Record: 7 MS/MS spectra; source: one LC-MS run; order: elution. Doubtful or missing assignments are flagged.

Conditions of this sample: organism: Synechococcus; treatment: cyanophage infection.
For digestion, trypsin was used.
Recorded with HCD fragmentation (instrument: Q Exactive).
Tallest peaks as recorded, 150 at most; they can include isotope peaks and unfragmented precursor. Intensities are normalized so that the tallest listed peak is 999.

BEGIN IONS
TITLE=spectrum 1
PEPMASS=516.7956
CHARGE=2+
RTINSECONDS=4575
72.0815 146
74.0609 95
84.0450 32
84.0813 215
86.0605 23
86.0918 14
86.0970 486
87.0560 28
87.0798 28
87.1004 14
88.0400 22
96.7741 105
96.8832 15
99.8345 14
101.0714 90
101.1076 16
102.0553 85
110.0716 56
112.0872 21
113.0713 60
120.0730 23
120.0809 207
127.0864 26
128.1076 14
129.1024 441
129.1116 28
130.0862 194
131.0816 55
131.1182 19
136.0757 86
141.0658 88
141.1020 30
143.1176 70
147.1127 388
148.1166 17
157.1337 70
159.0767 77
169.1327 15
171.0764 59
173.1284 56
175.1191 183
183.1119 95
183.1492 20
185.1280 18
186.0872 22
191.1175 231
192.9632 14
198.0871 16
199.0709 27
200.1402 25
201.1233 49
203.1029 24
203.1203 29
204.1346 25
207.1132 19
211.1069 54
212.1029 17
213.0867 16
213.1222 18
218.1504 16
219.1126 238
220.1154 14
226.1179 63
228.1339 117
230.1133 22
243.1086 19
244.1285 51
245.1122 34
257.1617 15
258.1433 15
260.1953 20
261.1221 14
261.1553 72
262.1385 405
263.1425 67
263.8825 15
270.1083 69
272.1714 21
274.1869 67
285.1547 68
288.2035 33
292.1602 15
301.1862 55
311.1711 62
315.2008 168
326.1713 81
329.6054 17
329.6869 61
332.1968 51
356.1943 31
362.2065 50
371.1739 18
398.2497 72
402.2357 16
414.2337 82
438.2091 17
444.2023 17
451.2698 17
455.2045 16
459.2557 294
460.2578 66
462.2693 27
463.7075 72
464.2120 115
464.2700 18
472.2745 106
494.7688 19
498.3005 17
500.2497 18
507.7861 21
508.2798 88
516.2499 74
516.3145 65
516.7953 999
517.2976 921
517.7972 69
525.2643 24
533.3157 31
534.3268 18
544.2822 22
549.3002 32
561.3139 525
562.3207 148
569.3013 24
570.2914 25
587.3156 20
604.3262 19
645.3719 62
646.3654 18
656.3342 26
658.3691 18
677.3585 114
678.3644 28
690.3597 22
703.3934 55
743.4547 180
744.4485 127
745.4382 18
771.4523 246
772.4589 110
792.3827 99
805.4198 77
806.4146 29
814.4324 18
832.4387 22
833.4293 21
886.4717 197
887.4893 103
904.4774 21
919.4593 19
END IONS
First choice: [+57.0215]-RLAYPIDK
Confidence: about even
Next best: none
Matched peaks: y1 at 147.1127; y2 at 262.1385; y4 at 472.2745; b3 at 398.2497; b4 at 561.3139; b5 at 658.3691; b5++ at 329.6869; b6 at 771.4523; b7 at 886.4717; y1-H2O at 129.1024; y1-NH3 at 130.0862; y2-H2O at 244.1285; y2-NH3 at 245.1122; b4-NH3 at 544.2822; a4 at 533.3157; a6 at 743.4547; precursor-H2O++ at 507.7861; precursor-NH3++ at 508.2798; precursor++ at 516.7953; int. PID at 326.1713; Imm-K-NH3 at 84.0813; Imm-L/I at 86.0970; Imm-D at 88.0400; Imm-K at 101.1076; Imm-R-NH3 at 112.0872; Imm-R at 129.1116; Imm-Y at 136.0757; Imm-L/I isotope at 87.1004; y1 isotope at 148.1166; y2 isotope at 263.1425; precursor++ isotope at 517.2976; precursor++ 2nd isotope at 517.7972; b4 isotope at 562.3207; b6 isotope at 772.4589

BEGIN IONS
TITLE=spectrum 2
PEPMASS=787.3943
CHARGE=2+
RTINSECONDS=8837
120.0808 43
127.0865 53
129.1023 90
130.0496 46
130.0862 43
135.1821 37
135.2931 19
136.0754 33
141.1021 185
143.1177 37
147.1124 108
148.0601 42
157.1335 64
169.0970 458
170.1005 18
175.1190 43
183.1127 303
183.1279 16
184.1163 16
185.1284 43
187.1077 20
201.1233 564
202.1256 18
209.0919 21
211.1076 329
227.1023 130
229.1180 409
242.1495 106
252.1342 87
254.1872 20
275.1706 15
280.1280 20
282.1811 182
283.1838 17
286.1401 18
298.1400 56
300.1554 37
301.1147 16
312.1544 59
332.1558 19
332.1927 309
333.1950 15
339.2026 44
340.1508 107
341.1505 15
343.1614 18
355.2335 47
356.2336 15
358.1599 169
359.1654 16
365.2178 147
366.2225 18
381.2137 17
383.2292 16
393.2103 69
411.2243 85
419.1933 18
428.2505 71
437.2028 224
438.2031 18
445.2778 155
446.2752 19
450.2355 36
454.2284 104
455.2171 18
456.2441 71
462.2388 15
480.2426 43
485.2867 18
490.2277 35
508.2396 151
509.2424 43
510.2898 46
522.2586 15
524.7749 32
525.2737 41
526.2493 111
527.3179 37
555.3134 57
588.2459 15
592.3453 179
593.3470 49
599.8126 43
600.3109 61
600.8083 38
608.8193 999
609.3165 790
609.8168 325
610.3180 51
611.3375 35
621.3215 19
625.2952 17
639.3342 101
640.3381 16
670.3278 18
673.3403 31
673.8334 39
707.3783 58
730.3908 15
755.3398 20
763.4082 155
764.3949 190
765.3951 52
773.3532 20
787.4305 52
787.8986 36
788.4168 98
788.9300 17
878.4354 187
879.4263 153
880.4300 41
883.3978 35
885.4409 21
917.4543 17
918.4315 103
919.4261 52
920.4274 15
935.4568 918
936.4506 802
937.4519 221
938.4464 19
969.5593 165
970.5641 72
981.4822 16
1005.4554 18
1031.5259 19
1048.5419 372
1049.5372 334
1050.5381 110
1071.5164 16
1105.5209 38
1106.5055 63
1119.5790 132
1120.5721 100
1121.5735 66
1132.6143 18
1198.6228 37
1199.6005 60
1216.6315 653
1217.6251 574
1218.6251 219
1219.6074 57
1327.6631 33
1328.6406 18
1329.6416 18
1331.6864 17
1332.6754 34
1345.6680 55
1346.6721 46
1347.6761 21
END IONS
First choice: EVEPALGNGN[+0.9840]FLGQK
Confidence: more likely than not
Next best: EVEPALGN[+0.9840]GNFLGQK (less likely)
The doubt is over which residue is modified.
Matched peaks, taking the likeliest candidate: y1 at 147.1124; y2 at 275.1706; y3 at 332.1927; y4 at 445.2778; y5 at 592.3453; y6 at 707.3783; y7 at 764.3949; y8 at 878.4354; y9 at 935.4568; y10 at 1048.5419; y10++ at 524.7749; y11 at 1119.5790; y12 at 1216.6315; y12++ at 608.8193; y13 at 1345.6680; y13++ at 673.3403; b2 at 229.1180; b3 at 358.1599; b4 at 455.2171; b5 at 526.2493; b6 at 639.3342; y1-H2O at 129.1023; y1-NH3 at 130.0862; y4-NH3 at 428.2505; y9-NH3 at 918.4315; y12-NH3 at 1199.6005; y12-NH3++ at 600.3109; y13-H2O at 1327.6631; y13-NH3 at 1328.6406; b2-H2O at 211.1076; b3-H2O at 340.1508; b4-H2O at 437.2028; b5-H2O at 508.2396; b6-H2O at 621.3215; a2 at 201.1233; a6 at 611.3375; int. PA-CO at 141.1021; int. AL-CO at 157.1335; int. PA at 169.0970; int. AL at 185.1284; int. EP-H2O at 209.0919; int. EP at 227.1023; int. ALG at 242.1495; int. EPA-H2O at 280.1280; int. PAL at 282.1811; int. EPA at 298.1400; int. PALG at 339.2026; int. EPAL at 411.2243; Imm-F at 120.0808; int. PA isotope at 170.1005; a2 isotope at 202.1256; int. PAL isotope at 283.1838; y3 isotope at 333.1950; b3-H2O isotope at 341.1505; b3 isotope at 359.1654; b4-H2O isotope at 438.2031; b5-H2O isotope at 509.2424; y10++ isotope at 525.2737; y5 isotope at 593.3470; y12-NH3++ isotope at 600.8083; y12++ isotope at 609.3165; y12++ 2nd isotope at 609.8168; y12++ 3rd isotope at 610.3180; b6 isotope at 640.3381; y7 isotope at 765.3951; y10 isotope at 1049.5372; y10 2nd isotope at 1050.5381; y12 isotope at 1217.6251; y12 2nd isotope at 1218.6251; y13-NH3 isotope at 1329.6416; y13 isotope at 1346.6721; y13 2nd isotope at 1347.6761

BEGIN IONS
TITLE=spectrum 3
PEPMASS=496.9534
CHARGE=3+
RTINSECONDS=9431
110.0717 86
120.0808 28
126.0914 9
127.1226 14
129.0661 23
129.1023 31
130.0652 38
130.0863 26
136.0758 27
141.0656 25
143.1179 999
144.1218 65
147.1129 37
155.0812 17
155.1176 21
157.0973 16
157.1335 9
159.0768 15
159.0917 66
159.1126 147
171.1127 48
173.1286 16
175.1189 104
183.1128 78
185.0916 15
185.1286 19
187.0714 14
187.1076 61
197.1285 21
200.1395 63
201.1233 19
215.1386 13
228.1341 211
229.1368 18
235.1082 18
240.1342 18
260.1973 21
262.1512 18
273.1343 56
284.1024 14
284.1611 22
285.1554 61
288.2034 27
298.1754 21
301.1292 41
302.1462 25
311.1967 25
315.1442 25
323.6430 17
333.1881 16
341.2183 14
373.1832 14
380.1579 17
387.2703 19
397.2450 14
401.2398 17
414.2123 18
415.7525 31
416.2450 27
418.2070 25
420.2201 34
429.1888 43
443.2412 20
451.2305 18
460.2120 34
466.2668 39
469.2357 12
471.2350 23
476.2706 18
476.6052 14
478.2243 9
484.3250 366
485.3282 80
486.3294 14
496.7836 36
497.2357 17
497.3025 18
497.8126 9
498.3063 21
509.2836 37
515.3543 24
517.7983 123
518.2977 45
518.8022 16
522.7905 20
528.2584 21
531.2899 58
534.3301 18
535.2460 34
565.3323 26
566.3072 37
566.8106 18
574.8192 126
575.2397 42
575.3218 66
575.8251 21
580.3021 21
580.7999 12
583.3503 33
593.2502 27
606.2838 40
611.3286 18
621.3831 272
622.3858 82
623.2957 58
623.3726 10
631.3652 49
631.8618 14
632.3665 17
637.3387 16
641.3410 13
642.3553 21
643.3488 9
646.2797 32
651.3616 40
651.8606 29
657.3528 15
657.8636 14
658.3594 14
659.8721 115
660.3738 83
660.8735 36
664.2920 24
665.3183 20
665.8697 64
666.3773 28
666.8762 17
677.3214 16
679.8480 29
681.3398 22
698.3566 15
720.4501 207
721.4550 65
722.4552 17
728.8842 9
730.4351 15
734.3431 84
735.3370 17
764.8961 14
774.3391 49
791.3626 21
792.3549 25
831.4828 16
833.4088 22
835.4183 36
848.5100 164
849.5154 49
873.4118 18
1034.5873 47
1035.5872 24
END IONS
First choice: [+57.0215]-LGLNQLTYVAAIR
Confidence: more likely than not
Next best: none
Matched peaks: y1 at 175.1189; y2 at 288.2034; y9 at 1034.5873; y9++ at 517.7983; y10++ at 574.8192; y11++ at 631.3652; y12++ at 659.8721; b1 at 171.1127; b2 at 228.1341; b3 at 341.2183; y9-NH3++ at 509.2836; y10-NH3++ at 566.3072; y12-NH3++ at 651.3616; a1 at 143.1179; a2 at 200.1395; int. GLN at 285.1554; Imm-Y at 136.0758; a1 isotope at 144.1218; b2 isotope at 229.1368; y9++ isotope at 518.2977; y9++ 2nd isotope at 518.8022; y10-NH3++ isotope at 566.8106; y10++ isotope at 575.3218; y10++ 2nd isotope at 575.8251; y11++ isotope at 631.8618; y11++ 2nd isotope at 632.3665; y12-NH3++ isotope at 651.8606; y12++ isotope at 660.3738; y12++ 2nd isotope at 660.8735; y9 isotope at 1035.5872

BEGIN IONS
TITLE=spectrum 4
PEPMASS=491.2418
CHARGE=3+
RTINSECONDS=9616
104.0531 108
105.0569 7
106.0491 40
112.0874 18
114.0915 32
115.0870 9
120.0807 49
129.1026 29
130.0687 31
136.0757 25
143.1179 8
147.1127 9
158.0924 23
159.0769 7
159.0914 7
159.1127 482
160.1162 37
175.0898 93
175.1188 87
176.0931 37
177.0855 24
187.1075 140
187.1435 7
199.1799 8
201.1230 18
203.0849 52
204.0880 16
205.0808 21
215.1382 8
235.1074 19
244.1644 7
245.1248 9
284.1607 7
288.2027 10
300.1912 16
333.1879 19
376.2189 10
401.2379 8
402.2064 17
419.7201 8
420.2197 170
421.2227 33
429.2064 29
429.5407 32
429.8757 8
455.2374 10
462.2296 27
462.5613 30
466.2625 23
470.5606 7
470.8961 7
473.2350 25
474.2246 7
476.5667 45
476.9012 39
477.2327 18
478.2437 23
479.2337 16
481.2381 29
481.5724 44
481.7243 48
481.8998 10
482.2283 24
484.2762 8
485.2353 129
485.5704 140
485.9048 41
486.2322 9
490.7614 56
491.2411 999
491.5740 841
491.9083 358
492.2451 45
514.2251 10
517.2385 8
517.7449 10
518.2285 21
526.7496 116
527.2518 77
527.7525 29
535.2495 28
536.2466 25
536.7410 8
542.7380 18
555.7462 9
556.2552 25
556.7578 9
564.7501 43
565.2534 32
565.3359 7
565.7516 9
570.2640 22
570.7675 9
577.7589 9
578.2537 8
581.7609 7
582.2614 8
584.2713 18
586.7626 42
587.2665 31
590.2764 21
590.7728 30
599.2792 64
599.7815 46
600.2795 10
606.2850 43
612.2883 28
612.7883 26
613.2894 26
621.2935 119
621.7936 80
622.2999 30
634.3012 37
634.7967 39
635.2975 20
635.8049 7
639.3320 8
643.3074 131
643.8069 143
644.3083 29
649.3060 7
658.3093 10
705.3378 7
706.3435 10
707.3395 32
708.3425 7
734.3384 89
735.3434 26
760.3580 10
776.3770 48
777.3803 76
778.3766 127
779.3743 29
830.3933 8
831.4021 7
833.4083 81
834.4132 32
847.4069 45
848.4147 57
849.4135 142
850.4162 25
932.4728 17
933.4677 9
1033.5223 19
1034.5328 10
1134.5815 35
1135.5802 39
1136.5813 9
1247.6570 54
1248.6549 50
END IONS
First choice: no confident match

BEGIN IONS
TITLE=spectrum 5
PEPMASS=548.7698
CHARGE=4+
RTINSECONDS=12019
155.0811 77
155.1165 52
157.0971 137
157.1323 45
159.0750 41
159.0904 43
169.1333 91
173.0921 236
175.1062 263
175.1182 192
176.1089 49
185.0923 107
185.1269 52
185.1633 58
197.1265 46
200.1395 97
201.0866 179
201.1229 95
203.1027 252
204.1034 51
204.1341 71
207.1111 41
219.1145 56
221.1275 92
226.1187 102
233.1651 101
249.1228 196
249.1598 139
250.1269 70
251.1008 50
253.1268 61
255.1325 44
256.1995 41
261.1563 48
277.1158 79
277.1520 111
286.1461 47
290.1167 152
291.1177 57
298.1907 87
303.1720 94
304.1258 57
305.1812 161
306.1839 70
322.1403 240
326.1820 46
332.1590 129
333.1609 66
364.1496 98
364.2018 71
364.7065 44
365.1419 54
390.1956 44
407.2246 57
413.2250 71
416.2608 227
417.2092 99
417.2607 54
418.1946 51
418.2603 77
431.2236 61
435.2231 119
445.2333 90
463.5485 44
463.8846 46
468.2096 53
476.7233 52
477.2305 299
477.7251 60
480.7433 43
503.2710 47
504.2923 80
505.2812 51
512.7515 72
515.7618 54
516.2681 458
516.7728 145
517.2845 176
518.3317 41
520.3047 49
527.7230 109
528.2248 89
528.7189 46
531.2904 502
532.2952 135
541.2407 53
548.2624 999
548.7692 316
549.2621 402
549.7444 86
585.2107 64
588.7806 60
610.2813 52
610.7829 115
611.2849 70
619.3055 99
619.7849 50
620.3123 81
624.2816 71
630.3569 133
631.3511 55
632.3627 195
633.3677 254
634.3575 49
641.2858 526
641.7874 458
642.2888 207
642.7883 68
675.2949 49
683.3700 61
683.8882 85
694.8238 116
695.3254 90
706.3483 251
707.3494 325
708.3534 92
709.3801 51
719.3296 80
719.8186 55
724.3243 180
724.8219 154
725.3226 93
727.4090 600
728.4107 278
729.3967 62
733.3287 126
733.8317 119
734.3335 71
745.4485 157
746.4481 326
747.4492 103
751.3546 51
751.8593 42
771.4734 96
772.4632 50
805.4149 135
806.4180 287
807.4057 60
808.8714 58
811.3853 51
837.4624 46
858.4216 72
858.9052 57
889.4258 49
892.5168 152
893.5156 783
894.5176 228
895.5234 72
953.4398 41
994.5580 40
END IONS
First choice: AEYLVDLPDINPSPVDLQR plus a calcium ion in place of two protons (+37.947 Da), site not determined
Confidence: highly likely
Next best: none
Matched peaks: y1 at 175.1182; y2 at 303.1720; y3 at 416.2608; y4 at 531.2904; y5 at 630.3569; y6 at 727.4090; y6++ at 364.2018; y12++ at 694.8238; y13++ at 751.3546; y14++ at 808.8714; y15++ at 858.4216; b2 at 201.0866; b3 at 364.1496; b4 at 477.2305; y2-NH3 at 286.1461; a2 at 173.0921; precursor++++ at 548.7692; y6++ isotope at 364.7065; y3 isotope at 417.2607; y4 isotope at 532.2952; y12++ isotope at 695.3254; y6 isotope at 728.4107; y13++ isotope at 751.8593

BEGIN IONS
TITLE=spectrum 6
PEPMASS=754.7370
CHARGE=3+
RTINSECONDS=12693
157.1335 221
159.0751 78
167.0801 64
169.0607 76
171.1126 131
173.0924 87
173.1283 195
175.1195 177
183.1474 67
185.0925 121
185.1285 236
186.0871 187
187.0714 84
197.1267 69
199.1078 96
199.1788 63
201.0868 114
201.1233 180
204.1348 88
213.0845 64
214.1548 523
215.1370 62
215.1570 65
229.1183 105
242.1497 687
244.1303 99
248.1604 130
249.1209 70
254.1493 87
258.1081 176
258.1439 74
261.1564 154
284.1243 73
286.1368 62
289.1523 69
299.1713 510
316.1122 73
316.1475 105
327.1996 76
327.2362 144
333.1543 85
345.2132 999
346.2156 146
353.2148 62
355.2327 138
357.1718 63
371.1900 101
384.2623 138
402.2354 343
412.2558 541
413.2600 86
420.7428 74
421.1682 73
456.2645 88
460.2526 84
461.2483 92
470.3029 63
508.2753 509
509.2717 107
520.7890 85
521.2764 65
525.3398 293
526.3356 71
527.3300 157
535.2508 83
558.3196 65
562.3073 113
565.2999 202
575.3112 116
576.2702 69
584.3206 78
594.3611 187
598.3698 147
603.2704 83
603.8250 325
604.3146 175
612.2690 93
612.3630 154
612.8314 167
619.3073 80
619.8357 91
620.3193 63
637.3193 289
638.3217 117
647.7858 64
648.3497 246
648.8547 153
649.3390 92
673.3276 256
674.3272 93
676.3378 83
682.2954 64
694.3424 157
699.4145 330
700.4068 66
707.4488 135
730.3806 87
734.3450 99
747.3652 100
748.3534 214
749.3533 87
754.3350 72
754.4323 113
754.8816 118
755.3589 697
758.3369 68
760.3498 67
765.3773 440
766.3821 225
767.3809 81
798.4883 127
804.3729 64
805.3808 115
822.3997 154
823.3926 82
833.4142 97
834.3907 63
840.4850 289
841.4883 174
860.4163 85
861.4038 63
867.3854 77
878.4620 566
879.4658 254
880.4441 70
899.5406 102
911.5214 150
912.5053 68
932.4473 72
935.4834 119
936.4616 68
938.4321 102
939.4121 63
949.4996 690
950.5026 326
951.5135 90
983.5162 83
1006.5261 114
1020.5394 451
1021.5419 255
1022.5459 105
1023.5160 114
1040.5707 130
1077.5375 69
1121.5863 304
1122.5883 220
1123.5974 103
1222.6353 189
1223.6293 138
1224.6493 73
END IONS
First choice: [+57.0215]-LAGLLSLDAETTAALQEYPTK
Confidence: highly likely
Next best: none
Modified residues: carbamidomethylation on the N-terminus
Order taken from the database: S6-D8, T20-K21
Matched peaks: y2 at 248.1604; y3 at 345.2132; y4 at 508.2753; y5 at 637.3193; y6 at 765.3773; y7 at 878.4620; y8 at 949.4996; y9 at 1020.5394; y10 at 1121.5863; y11 at 1222.6353; y12++ at 676.3378; b1 at 171.1126; b2 at 242.1497; b3 at 299.1713; b4 at 412.2558; b5 at 525.3398; b8 at 840.4850; b9 at 911.5214; b10 at 1040.5707; y3-H2O at 327.1996; y5-H2O at 619.3073; y6-H2O at 747.3652; y6-NH3 at 748.3534; b6-H2O at 594.3611; b7-H2O at 707.4488; b12-H2O at 1224.6493; a2 at 214.1548; a4 at 384.2623; int. AL-CO at 157.1335; int. DA-CO at 159.0751; int. TA at 173.0924; int. LS-CO at 173.1283; int. AL at 185.1285; int. DA at 187.0714; int. PT at 199.1078; int. AE at 201.0868; int. LS at 201.1233; int. LD at 229.1183; int. TAA at 244.1303; int. QE at 258.1081; int. DAE at 316.1122; int. SLD at 316.1475; int. AGLL at 355.2327; int. LQE at 371.1900; a2 isotope at 215.1570; y3 isotope at 346.2156; b4 isotope at 413.2600; y5 isotope at 638.3217; y6-NH3 isotope at 749.3533; y6 isotope at 766.3821; y6 2nd isotope at 767.3809; b8 isotope at 841.4883; y7 isotope at 879.4658; y8 isotope at 950.5026; y8 2nd isotope at 951.5135; y9 isotope at 1021.5419; y9 2nd isotope at 1022.5459; y10 isotope at 1122.5883; y10 2nd isotope at 1123.5974; y11 isotope at 1223.6293

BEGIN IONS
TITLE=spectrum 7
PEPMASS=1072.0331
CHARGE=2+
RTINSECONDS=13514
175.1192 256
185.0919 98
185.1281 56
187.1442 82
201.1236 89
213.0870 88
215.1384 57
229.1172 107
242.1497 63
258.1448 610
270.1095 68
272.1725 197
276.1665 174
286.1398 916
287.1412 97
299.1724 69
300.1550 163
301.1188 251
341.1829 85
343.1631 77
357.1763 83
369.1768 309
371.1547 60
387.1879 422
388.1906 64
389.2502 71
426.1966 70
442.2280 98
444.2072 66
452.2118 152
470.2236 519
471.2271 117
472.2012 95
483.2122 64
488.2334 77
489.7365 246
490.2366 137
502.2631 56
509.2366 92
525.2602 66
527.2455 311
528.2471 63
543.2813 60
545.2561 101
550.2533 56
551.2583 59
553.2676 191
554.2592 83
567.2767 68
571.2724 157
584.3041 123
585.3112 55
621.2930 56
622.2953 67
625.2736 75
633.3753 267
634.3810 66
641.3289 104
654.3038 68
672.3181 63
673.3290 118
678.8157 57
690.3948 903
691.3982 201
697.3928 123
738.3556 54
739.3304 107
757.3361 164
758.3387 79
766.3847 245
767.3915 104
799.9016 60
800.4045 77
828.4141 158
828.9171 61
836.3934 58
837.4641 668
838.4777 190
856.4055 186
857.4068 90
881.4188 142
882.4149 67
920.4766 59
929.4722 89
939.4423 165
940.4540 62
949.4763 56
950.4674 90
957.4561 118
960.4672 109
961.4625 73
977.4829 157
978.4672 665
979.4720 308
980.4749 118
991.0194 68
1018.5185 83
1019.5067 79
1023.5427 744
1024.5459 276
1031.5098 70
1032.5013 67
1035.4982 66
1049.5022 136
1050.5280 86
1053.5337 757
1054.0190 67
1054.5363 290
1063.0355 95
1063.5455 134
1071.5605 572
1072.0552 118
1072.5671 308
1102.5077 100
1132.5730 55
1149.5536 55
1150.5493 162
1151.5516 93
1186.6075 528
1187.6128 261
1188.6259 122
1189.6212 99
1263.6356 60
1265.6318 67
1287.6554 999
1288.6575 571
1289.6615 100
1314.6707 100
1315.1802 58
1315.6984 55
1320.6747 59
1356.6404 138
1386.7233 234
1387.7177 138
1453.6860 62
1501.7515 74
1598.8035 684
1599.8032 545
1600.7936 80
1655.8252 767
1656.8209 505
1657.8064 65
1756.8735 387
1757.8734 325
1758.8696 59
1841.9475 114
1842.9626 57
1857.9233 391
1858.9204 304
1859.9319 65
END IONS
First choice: VE[+57.0215]TTGPDVTYWFGPFLTR
Confidence: about even
Next best: [+57.0215]-VETTGPDVTYWFGPFLTR (less likely)
The doubt is over which residue is modified.
Matched peaks, taking the likeliest candidate: y1 at 175.1192; y2 at 276.1665; y3 at 389.2502; y5 at 633.3753; y6 at 690.3948; y7 at 837.4641; y8 at 1023.5427; y9 at 1186.6075; y10 at 1287.6554; y11 at 1386.7233; y12 at 1501.7515; y13 at 1598.8035; y13++ at 799.9016; y14 at 1655.8252; y14++ at 828.4141; y15 at 1756.8735; y16 at 1857.9233; y16++ at 929.4722; b2 at 286.1398; b3 at 387.1879; b4 at 488.2334; b5 at 545.2561; b7 at 757.3361; b8 at 856.4055; b9 at 957.4561; b3-H2O at 369.1768; b4-H2O at 470.2236; b5-H2O at 527.2455; b7-H2O at 739.3304; b9-H2O at 939.4423; b10-H2O at 1102.5077; a2 at 258.1448; int. PD-CO at 185.0919; int. LT-CO at 187.1442; int. VT at 201.1236; int. PD at 213.0870; int. LT at 215.1384; int. GPD at 270.1095; int. TTGP at 357.1763; int. TGPD at 371.1547; b2 isotope at 287.1412; b3 isotope at 388.1906; b4-H2O isotope at 471.2271; b5-H2O isotope at 528.2471; y5 isotope at 634.3810; y6 isotope at 691.3982; b7 isotope at 758.3387; y13++ isotope at 800.4045; y14++ isotope at 828.9171; b8 isotope at 857.4068; b9-H2O isotope at 940.4540; y8 isotope at 1024.5459; y9 isotope at 1187.6128; y9 2nd isotope at 1188.6259; y9 3rd isotope at 1189.6212; y10 isotope at 1288.6575; y10 2nd isotope at 1289.6615; y11 isotope at 1387.7177; y13 isotope at 1599.8032; y13 2nd isotope at 1600.7936; y14 isotope at 1656.8209; y15 isotope at 1757.8734; y15 2nd isotope at 1758.8696; y16 isotope at 1858.9204; y16 2nd isotope at 1859.9319